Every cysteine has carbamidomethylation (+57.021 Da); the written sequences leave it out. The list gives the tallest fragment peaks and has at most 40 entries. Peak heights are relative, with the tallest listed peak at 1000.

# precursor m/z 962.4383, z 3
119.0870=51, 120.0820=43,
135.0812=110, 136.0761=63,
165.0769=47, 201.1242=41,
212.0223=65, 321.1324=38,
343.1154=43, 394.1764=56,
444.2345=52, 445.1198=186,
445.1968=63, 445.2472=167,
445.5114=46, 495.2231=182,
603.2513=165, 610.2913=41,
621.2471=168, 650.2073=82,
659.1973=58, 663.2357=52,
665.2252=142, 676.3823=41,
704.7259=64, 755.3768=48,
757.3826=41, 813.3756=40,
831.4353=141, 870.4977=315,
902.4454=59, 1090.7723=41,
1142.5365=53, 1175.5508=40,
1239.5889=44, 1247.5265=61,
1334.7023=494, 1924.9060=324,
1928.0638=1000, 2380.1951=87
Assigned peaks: 394.1764 [y(3)] | 495.2231 [y(4)] | 755.3768 [y(6)] | 902.4454 [y(7)] | 676.3823 [b(7)] | 1239.5889 [b(13)] | 120.0820 [Imm-F]
Possible sequences:
* HSAPGLLSM(ox)ANSGPSTNGCQFFITCSK, low

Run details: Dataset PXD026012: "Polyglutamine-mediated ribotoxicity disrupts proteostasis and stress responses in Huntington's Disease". The study's record names Homo sapiens and Mus musculus. The study asks how polyglutamine-expanded huntingtin disrupts translation, leading to ribosome pausing, collisions and eIF5A depletion in Huntington's disease models. Proteomics was done on isolated polysomes, including RNase-digested polysomes, and on detergent-resistant aggregate fractions from HD mouse brain and cultured cells. The sample: method: HCD, Orbitrap MS/MS peak list (MaxQuant). Digestion: trypsin. The peak lists were processed by MaxQuant, which moves fragments of known charge to their 1+ m/z.